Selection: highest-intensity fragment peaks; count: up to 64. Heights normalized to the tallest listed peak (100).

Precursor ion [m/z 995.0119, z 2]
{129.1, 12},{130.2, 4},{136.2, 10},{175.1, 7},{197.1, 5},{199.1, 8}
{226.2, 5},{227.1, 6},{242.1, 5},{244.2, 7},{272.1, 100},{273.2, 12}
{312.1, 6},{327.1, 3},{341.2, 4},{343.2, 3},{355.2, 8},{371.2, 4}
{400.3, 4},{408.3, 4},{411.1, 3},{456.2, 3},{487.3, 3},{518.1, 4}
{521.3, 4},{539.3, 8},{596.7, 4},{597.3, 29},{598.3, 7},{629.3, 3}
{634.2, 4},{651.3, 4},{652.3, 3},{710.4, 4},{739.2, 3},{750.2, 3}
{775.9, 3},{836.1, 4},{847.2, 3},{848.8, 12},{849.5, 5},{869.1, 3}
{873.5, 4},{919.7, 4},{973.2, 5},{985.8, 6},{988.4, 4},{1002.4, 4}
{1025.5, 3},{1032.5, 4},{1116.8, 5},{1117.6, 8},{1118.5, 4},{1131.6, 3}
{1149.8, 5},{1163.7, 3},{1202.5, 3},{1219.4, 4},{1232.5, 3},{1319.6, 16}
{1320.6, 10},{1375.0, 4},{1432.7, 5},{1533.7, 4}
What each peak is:
mz,ion
175.1,y1
272.1,y2
597.3,y5
710.4,y6
873.5,y7
988.4,y8
1117.6,y9
1232.5,y10
1319.6,y11
1432.7,y12
1533.7,y13
227.1,b2
355.2,b3
456.2,b4
539.3,b5-18
199.1,a2
136.2,imm(Y)
598.3,y5 isotope
1118.5,y9 isotope
1320.6,y11 isotope
Best candidate: LLQTTISDEDYIPLDPR
Certainty: secure
Modified residues: none
Precursor error: -0.5 ppm
Intensity explained: 55%
From protein: Midasin (XELAEV_18027277mg, A0A974HJW6)
Protein positions: 2626-2642
Organism: Xenopus laevis

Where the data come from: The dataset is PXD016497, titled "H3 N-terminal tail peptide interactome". The material is from Xenopus laevis. The sample: material: egg extract; extract: biotinylated H3.3 N-terminal tail peptide pull-down, streptavidin beads. Peptides were generated by digestion with trypsin. Data were collected with HCD fragmentation on Orbitrap Fusion. Fragment tolerance: 0.5 m/z.